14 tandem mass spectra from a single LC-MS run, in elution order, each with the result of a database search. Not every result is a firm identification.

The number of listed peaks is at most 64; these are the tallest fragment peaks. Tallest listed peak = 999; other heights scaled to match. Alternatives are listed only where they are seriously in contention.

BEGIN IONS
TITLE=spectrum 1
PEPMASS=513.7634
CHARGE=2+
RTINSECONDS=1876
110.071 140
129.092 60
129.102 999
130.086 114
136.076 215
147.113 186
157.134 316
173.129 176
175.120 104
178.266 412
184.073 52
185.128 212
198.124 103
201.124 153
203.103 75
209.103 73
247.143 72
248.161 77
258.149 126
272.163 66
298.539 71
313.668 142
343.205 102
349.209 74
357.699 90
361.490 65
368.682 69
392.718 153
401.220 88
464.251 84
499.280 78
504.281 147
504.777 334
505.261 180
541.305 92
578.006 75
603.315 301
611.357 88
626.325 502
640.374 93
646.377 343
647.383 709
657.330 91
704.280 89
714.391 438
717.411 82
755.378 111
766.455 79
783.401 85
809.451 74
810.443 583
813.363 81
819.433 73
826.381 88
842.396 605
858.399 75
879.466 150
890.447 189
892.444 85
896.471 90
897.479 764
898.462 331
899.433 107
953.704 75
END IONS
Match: ALSEPQPER
Reliability: leaning, 80%
Fragment matches: {"y1": 175.120, "y3": 401.220, "y5(2+)": 313.668, "y6": 755.378, "y7": 842.396, "b2": 185.128, "b3": 272.163, "b6": 626.325, "a2": 157.134, "prec-17(2+)": 505.261}

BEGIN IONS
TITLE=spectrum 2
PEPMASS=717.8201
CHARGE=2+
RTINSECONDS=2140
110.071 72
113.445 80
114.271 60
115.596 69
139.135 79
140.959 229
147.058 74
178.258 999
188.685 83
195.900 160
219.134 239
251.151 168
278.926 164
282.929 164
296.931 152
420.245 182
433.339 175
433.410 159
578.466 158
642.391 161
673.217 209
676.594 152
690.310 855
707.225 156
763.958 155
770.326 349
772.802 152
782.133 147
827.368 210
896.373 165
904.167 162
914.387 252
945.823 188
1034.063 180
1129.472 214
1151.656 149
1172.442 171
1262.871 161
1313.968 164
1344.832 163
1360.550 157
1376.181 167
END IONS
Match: HIDTSSEGSSQSSL
Reliability: fairly confident, 90%
Formula: C56H91N17O27
Monoisotopic mass: 1433.6270 Da
Explained intensity: 20%
Cleavages seen: 6 of 13
Fragment matches: {"y2": 219.134, "b2": 251.151, "b7": 770.326, "b8": 827.368, "b9": 914.387, "b11": 1129.472, "b9-18": 896.373, "imm(H)": 110.071}

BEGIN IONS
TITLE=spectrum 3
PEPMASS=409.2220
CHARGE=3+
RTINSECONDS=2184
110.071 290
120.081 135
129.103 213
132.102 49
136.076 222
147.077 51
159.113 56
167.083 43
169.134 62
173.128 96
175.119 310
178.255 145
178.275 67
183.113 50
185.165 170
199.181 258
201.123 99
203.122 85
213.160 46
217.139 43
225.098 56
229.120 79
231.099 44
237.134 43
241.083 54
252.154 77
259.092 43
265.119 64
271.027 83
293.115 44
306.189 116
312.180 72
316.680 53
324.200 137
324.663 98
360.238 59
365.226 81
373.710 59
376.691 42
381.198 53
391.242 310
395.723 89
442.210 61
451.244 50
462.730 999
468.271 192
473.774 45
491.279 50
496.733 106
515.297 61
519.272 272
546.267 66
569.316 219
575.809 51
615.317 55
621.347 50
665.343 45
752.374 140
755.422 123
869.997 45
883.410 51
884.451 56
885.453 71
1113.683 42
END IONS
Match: IVEESVTGVHR
Reliability: confident, 98%
Formula: C52H88N16O18
Monoisotopic mass: 1224.6463 Da
Explained intensity: 22%
Cleavages seen: 7 of 10
Fragment matches: {"y1": 175.119, "y2": 312.180, "y4": 468.271, "y5": 569.316, "y7": 755.422, "y8": 884.451, "b2": 213.160, "y4-17": 451.244, "a2": 185.165, "imm(H)": 110.071}

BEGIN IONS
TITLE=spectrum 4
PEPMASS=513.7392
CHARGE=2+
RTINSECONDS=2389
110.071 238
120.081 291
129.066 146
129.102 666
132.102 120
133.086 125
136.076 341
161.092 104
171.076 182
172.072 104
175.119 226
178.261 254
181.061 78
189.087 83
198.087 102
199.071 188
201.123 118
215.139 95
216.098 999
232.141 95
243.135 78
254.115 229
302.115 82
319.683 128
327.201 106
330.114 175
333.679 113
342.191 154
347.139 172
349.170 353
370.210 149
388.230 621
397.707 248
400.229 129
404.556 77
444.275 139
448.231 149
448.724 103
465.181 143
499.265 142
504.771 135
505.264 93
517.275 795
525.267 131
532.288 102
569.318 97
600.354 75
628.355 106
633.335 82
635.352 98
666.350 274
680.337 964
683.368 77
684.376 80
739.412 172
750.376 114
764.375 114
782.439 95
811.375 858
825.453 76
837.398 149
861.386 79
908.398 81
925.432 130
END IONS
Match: TNMYEGVGR
Reliability: confident, 99%
Formula: C42H67N13O15S
Monoisotopic mass: 1025.4600 Da
Explained intensity: 44%
Cleavages seen: 6 of 8
Fragment matches: {"y1": 175.119, "y2": 232.141, "y4": 388.230, "y5": 517.275, "y6": 680.337, "y7": 811.375, "b2": 216.098, "b3": 347.139, "y5-18": 499.265, "y8-17": 908.398, "b2-18": 198.087, "b2-17": 199.071, "b3-17": 330.114, "imm(Y)": 136.076}

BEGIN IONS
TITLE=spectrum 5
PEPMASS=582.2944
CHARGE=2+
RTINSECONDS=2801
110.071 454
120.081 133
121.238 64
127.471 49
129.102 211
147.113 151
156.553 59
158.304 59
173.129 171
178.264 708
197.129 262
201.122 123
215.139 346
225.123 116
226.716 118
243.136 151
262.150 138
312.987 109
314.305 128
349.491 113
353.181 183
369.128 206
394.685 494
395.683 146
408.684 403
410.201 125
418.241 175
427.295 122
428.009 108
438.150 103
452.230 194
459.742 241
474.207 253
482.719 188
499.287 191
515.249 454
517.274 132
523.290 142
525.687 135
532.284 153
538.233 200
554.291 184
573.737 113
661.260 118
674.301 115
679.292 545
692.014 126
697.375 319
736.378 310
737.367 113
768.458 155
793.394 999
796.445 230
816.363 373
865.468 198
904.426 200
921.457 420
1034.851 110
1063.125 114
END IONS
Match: ELQGGFNGVSR
Reliability: confident, 98%
Formula: C49H78N16O17
Monoisotopic mass: 1162.5731 Da
Explained intensity: 32%
Cleavages seen: 6 of 10
Fragment matches: {"y2": 262.150, "y4": 418.241, "y5": 532.284, "y7": 736.378, "y8": 793.394, "y9": 921.457, "b2": 243.136, "y5-17": 515.249, "y9-17": 904.426, "y9-18(2+)": 452.230, "b2-18": 225.123, "b3-18": 353.181, "b4-18": 410.201, "a2": 215.139, "imm(F)": 120.081}

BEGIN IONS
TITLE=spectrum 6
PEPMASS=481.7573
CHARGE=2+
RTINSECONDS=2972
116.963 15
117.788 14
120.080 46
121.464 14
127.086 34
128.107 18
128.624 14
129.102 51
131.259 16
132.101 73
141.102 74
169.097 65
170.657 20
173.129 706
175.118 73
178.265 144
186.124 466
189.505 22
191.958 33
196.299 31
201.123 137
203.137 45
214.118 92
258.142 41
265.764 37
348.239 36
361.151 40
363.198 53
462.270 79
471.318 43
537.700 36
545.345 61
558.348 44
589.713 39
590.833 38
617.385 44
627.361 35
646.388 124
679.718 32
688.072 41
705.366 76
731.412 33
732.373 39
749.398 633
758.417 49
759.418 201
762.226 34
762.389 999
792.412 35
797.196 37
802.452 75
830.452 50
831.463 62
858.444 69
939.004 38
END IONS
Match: TVGGWVSTR
Reliability: leaning, 80%
Fragment matches: {"y1": 175.118, "y3": 363.198, "y4": 462.270, "y6": 705.366, "y7": 762.389, "b2": 201.123, "b3": 258.142, "a2": 173.129, "internal-VGG": 214.118}

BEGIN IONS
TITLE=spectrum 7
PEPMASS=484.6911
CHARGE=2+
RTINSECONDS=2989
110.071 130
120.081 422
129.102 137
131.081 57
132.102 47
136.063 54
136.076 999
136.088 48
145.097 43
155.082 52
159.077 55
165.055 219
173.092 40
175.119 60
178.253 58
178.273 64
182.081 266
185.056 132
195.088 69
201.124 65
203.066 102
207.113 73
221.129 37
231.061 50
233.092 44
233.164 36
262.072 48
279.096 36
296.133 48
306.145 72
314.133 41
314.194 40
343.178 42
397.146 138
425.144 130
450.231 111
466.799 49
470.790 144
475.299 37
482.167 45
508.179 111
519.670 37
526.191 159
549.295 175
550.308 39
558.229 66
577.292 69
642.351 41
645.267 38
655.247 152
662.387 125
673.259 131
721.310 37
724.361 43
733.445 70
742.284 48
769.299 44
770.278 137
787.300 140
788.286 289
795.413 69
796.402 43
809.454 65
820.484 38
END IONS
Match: DDGHTFNY
Reliability: fairly confident, 90%
Formula: C42H53N11O16
Monoisotopic mass: 967.3672 Da
Explained intensity: 50%
Cleavages seen: 5 of 7
Fragment matches: {"y1": 182.081, "b2": 231.061, "b4": 425.144, "b5": 526.191, "b6": 673.259, "b7": 787.300, "y2-17": 279.096, "b5-18": 508.179, "b6-18": 655.247, "b7-18": 769.299, "b7-17": 770.278, "a2": 203.066, "a4": 397.146, "a6": 645.267, "internal-GH": 195.088, "imm(H)": 110.071, "imm(F)": 120.081, "imm(Y)": 136.076}

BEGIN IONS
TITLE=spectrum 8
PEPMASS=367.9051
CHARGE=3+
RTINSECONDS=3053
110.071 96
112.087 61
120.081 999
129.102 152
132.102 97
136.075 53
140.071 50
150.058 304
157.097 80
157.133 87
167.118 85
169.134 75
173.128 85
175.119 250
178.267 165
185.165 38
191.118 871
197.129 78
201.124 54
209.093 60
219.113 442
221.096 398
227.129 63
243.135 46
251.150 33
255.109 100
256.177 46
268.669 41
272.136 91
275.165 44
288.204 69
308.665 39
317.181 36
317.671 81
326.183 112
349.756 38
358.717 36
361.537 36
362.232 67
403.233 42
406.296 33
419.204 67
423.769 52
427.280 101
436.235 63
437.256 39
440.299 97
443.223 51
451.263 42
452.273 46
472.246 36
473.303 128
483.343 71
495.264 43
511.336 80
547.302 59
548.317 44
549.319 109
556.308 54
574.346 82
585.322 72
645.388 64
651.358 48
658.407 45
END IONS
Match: RVLAAFLRR
Reliability: fairly confident, 95%
Formula: C50H88N18O10
Monoisotopic mass: 1100.6931 Da
Explained intensity: 31%
Cleavages seen: 6 of 8
Fragment matches: {"y1": 175.119, "y7(2+)": 423.769, "y8(2+)": 473.303, "b2": 256.177, "b4": 440.299, "b5": 511.336, "b6": 658.407, "y3-17": 427.280, "y4-17": 574.346, "y5-17": 645.388, "y6-17(2+)": 358.717, "b2-17(2+)": 120.081, "a5": 483.343, "prec-17(3+)": 362.232, "internal-LAAF": 403.233, "imm(R-17)": 112.087}

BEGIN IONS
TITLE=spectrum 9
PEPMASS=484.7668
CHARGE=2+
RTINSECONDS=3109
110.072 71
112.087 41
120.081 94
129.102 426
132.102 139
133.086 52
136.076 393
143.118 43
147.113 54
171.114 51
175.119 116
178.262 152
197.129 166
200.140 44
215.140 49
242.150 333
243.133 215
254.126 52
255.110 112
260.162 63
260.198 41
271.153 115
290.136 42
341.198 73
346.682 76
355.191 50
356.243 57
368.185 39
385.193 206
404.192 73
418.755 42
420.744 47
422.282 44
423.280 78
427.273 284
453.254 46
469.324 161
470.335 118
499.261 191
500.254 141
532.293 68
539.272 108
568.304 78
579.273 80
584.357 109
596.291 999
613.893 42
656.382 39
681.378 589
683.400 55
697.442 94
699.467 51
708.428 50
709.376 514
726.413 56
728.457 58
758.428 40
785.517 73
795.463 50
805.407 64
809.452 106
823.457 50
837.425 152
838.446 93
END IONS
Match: NRNPGGLQI
Reliability: fairly confident, 95%
Formula: C40H69N15O13
Monoisotopic mass: 967.5199 Da
Explained intensity: 46%
Cleavages seen: 6 of 8
Fragment matches: {"y1": 132.102, "y2": 260.162, "b2": 271.153, "b3": 385.193, "b5": 539.272, "b6": 596.291, "b7": 709.376, "b7(2+)": 355.191, "b8": 837.425, "y2-18": 242.150, "y2-17": 243.133, "b2-17": 254.126, "b6-17": 579.273, "b6-17(2+)": 290.136, "b7-17(2+)": 346.682, "a7": 681.378, "imm(R-17)": 112.087}

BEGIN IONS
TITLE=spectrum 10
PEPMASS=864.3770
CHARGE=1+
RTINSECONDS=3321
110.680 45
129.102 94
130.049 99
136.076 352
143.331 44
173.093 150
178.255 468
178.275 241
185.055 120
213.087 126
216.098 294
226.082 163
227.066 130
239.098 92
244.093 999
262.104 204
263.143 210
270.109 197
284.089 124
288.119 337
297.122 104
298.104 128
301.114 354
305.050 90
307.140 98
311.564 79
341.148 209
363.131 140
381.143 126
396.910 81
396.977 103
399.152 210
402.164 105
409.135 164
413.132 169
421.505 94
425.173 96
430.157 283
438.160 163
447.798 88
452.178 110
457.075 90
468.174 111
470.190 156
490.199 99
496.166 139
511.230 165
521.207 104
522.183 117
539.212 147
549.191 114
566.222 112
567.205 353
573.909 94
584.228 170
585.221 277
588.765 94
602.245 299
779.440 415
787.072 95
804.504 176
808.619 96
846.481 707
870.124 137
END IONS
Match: NEGETAML
Reliability: fairly confident, 85%
Formula: C34H57N9O15S
Monoisotopic mass: 863.3695 Da
Explained intensity: 31%
Cleavages seen: 4 of 7
Fragment matches: {"y2": 263.143, "b2": 244.093, "b3": 301.114, "b4": 430.157, "b6": 602.245, "b4-17": 413.132, "b6-18": 584.228, "b6-17": 585.221, "a2": 216.098, "a4": 402.164, "internal-GET-18": 270.109, "internal-GET": 288.119}

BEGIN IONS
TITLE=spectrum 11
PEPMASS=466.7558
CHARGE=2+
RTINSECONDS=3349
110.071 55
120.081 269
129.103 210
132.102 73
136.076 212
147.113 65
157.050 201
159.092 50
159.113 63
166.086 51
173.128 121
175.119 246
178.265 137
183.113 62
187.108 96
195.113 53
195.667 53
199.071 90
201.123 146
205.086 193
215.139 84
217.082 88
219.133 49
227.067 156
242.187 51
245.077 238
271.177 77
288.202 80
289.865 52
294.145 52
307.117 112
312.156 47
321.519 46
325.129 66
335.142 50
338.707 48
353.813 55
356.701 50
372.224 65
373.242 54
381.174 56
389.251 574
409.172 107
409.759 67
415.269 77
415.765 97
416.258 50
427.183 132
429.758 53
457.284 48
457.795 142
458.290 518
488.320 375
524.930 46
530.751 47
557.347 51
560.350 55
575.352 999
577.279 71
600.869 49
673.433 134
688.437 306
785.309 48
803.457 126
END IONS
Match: EDLSVTLR
Reliability: fairly confident, 95%
Formula: C39H69N11O15
Monoisotopic mass: 931.4975 Da
Explained intensity: 50%
Cleavages seen: 7 of 7
Fragment matches: {"y1": 175.119, "y2": 288.202, "y3": 389.251, "y4": 488.320, "y5": 575.352, "y6": 688.437, "y7": 803.457, "b2": 245.077, "y2-17": 271.177, "y3-17": 372.224, "y5-18": 557.347, "b2-18": 227.067, "b4-18": 427.183, "a2": 217.082, "internal-SV-28": 159.113, "internal-LS-28": 173.128, "internal-LS-18": 183.113, "internal-SV": 187.108, "internal-LS": 201.123, "internal-TL": 215.139}

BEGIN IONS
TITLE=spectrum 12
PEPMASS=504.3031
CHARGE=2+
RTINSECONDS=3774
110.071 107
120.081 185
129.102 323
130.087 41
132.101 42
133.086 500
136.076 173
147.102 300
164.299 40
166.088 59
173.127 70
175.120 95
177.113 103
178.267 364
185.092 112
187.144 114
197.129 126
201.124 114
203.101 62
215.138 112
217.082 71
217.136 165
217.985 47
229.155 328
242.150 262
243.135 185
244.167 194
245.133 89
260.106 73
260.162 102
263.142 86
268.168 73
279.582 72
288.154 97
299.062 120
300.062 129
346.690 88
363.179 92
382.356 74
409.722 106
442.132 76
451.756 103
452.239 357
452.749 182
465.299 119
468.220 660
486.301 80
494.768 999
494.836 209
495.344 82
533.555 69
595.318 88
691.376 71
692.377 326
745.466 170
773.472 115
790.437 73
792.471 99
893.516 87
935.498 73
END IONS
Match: unidentified

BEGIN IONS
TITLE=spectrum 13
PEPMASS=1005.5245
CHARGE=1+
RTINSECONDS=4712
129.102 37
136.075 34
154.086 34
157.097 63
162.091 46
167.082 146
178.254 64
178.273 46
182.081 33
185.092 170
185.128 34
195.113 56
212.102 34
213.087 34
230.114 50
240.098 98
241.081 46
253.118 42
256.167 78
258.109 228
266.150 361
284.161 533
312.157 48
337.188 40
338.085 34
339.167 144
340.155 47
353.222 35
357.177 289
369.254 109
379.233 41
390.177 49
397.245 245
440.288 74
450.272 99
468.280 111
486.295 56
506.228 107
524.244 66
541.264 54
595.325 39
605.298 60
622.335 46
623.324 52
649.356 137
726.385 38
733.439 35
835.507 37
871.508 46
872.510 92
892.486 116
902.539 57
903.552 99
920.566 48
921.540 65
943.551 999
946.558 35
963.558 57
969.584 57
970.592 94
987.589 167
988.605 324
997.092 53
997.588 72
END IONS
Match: QEVPSVLAY
Reliability: fairly confident, 90%
Formula: C46H72N10O15
Monoisotopic mass: 1004.5179 Da
Explained intensity: 13%
Cleavages seen: 5 of 8
Fragment matches: {"y1": 182.081, "y2": 253.118, "y6": 649.356, "b2": 258.109, "b3": 357.177, "b5": 541.264, "a2": 230.114, "imm(Y)": 136.075}

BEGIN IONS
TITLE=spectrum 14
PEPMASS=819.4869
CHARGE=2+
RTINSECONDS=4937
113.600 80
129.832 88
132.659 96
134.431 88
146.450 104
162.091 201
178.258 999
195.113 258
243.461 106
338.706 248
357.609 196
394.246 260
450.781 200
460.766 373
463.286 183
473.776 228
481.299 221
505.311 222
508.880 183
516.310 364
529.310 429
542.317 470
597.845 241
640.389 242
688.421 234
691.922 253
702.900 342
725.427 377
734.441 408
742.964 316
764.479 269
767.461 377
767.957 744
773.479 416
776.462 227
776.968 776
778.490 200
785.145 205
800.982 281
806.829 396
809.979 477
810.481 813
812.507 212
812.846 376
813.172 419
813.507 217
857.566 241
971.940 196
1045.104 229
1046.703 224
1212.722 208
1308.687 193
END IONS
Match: no confident match

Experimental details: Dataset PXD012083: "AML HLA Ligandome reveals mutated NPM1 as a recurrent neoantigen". Material from Homo sapiens was analysed. The sample: clinical group: acute myeloid leukemia; extract: HLA-bound peptides (immunoprecipitation). Which protease was used? None; the peptides were measured undigested. Peptide fragmentation: HCD.